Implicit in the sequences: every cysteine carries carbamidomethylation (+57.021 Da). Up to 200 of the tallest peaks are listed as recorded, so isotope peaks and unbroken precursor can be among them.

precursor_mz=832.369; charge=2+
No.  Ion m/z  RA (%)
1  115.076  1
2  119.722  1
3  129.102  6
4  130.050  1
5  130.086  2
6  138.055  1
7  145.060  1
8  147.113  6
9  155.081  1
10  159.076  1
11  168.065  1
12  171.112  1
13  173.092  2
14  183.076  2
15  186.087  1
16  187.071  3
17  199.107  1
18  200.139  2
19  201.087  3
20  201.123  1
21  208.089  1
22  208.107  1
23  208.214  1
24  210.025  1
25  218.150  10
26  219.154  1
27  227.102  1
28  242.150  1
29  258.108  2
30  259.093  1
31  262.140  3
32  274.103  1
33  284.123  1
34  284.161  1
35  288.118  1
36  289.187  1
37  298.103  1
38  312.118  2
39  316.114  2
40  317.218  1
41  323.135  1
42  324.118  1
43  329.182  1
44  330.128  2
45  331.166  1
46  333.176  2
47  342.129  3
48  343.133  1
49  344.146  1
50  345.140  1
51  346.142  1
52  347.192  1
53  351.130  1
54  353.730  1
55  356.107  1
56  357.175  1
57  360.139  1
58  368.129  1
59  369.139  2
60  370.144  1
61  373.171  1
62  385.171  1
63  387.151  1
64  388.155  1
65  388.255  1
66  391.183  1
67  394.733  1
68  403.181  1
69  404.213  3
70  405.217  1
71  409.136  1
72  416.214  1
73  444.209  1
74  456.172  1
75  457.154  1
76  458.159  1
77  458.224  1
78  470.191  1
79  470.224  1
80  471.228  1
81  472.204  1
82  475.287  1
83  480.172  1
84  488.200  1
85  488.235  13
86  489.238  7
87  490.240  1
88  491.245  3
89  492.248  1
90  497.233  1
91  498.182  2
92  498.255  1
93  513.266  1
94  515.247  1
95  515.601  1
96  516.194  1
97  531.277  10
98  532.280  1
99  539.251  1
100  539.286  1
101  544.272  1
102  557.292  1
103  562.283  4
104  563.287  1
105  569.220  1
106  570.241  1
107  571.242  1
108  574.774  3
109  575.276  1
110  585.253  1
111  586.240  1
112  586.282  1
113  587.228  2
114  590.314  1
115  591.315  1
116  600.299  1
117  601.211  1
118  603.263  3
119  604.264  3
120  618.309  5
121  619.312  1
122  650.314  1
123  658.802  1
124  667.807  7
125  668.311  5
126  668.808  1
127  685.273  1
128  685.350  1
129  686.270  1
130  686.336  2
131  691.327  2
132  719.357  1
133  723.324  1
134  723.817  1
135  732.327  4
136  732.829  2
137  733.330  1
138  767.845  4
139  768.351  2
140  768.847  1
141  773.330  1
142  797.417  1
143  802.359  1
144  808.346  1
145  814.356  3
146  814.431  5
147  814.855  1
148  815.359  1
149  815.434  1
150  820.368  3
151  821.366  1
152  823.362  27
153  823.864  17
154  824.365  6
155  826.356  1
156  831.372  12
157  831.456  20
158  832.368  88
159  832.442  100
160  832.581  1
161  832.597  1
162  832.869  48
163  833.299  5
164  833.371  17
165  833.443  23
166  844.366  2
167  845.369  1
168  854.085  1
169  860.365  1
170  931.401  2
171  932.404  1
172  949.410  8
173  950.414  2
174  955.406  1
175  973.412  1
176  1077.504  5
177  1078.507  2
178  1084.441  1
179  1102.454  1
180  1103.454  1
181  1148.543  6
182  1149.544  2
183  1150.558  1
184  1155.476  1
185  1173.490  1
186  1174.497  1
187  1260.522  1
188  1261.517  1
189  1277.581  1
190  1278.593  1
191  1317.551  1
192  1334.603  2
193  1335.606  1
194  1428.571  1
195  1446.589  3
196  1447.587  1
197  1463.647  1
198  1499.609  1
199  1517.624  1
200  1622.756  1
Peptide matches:
1. EAEGEAKEEEASGEAK - almost certain
Formula: C66H106N18O32; Monoisotopic mass: 1662.7221 Da; Explained intensity: 48%; Bonds covered: 15 of 15; Protein match: Failed axon connections protein (PLOB_00025530, A0ABN8NQE3); Residues: 365-380; Organism: Porites lobata; Precursor neutral mass: 1662.723 Da; Stretches of unproven order: none
What each peak is:
m/z 129.102: y1-H2O
m/z 130.086: y1-NH3
m/z 145.060: int(SG)
m/z 147.113: y1
m/z 159.076: int(AS)
m/z 173.092: a2
m/z 183.076: b2-H2O
m/z 187.071: int(EG)
m/z 200.139: y2-H2O
m/z 201.087: b2
m/z 201.123: y2-NH3
m/z 218.150: y2
m/z 219.154: y2 M+1
m/z 258.108: int(AEG)
m/z 259.093: int(EE)
m/z 274.103: int(SGE)
m/z 288.118: int(EAS)
m/z 298.103: int(EGE-H2O)
m/z 312.118: b3-H2O
m/z 316.114: int(EGE)
m/z 329.182: y3-H2O
m/z 330.128: b3
m/z 345.140: int(EASG)
m/z 346.142: int(EASG) M+1
m/z 347.192: y3
m/z 369.139: b4-H2O
m/z 370.144: b4-H2O M+1
m/z 387.151: b4
m/z 388.155: b4 M+1
m/z 404.213: y4
m/z 405.217: y4 M+1
m/z 458.224: int(EAKE)
m/z 488.200: a5
m/z 491.245: y5
m/z 492.248: y5 M+1
m/z 498.182: b5-H2O
m/z 516.194: b5
m/z 539.251: y10²⁺
m/z 544.272: y6-H2O
m/z 562.283: y6
m/z 563.287: y6 M+1
m/z 569.220: b6-H2O
m/z 574.774: y11²⁺
m/z 575.276: y11²⁺ M+1
m/z 587.228: b6
m/z 658.802: y13-H2O²⁺
m/z 667.807: y13²⁺
m/z 668.311: y13²⁺ M+1
m/z 668.808: y13²⁺ M+2
m/z 691.327: y7
m/z 723.324: y14-H2O²⁺
m/z 732.327: y14²⁺
m/z 732.829: y14²⁺ M+1
m/z 733.330: y14²⁺ M+2
m/z 767.845: y15²⁺
m/z 768.351: y15²⁺ M+1
m/z 768.847: y15²⁺ M+2
m/z 802.359: y8-H2O
m/z 820.368: y8
m/z 821.366: y8 M+1
m/z 823.362: precursor-H2O²⁺
m/z 823.864: precursor-H2O²⁺ M+1
m/z 824.365: precursor-H2O²⁺ M+2
m/z 826.356: b8-H2O
m/z 832.368: precursor²⁺
m/z 844.366: b8
m/z 845.369: b8 M+1
m/z 931.401: y9-H2O
m/z 932.404: y9-H2O M+1
m/z 949.410: y9
m/z 950.414: y9 M+1
m/z 955.406: b9-H2O
m/z 973.412: b9
m/z 1077.504: y10
m/z 1078.507: y10 M+1
m/z 1084.441: b10-H2O
m/z 1102.454: b10
m/z 1103.454: b10 M+1
m/z 1148.543: y11
m/z 1149.544: y11 M+1
m/z 1150.558: y11 M+2
m/z 1155.476: b11-H2O
m/z 1173.490: b11
m/z 1174.497: b11 M+1
m/z 1260.522: b12
m/z 1261.517: b12 M+1
m/z 1277.581: y12
m/z 1278.593: y12 M+1
m/z 1317.551: b13
m/z 1334.603: y13
m/z 1335.606: y13 M+1
m/z 1428.571: b14-H2O
m/z 1446.589: b14
m/z 1447.587: b14 M+1
m/z 1463.647: y14
m/z 1499.609: b15-H2O
m/z 1517.624: b15

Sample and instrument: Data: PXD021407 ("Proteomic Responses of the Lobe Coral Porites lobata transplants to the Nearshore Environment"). In terms of species, the sample is from Porites lobata. Conditions of this sample: material: coral fragment; extract: host S9 post-mitochondrial protein fraction, tryptic digest. Protease for the digest: trypsin. The instrument was Q Exactive, and the fragmentation method was HCD.